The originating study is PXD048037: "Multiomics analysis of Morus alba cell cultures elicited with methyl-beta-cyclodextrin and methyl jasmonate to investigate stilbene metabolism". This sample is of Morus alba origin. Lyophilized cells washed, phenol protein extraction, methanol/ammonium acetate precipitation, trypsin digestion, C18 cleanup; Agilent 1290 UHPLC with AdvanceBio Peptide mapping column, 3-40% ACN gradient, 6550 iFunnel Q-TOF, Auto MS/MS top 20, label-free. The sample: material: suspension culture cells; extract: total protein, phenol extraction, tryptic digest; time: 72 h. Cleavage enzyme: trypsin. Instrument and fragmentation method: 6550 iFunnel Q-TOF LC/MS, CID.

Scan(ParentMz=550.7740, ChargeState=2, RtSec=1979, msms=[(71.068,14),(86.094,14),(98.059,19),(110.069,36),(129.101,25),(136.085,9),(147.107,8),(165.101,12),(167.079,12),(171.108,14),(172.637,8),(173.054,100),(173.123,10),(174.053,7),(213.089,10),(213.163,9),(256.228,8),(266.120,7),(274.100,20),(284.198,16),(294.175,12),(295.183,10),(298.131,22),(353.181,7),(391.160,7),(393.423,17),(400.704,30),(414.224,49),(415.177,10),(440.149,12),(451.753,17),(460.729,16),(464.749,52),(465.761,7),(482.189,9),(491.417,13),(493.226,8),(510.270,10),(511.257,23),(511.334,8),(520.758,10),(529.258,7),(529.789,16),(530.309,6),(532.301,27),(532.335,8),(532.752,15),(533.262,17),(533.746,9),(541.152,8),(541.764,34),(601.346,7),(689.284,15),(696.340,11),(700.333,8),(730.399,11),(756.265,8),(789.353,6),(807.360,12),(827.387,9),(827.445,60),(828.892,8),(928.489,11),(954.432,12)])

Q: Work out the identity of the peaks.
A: {"530.309": "y4+", "601.346": "y5+", "827.445": "y7+", "414.224": "y7++", "928.489": "y8+", "464.749": "y8++", "173.054": "b1+", "274.100": "b2+", "807.360": "b7+", "954.432": "b8+", "129.101": "y1-H2O+", "482.189": "b4-H2O+", "789.353": "b7-H2O+", "541.764": "parent-H2O++", "110.069": "imm(H)"}

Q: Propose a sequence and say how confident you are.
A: [+43.0058]-ETPEAHVFK 85%

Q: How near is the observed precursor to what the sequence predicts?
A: With a calculated m/z of 550.7722, the error comes to +3.3 ppm.

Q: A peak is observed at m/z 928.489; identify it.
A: The ion at m/z 928.489 is y8+, corresponding to the last 8 residues (TPEAHVFK), charge 1+.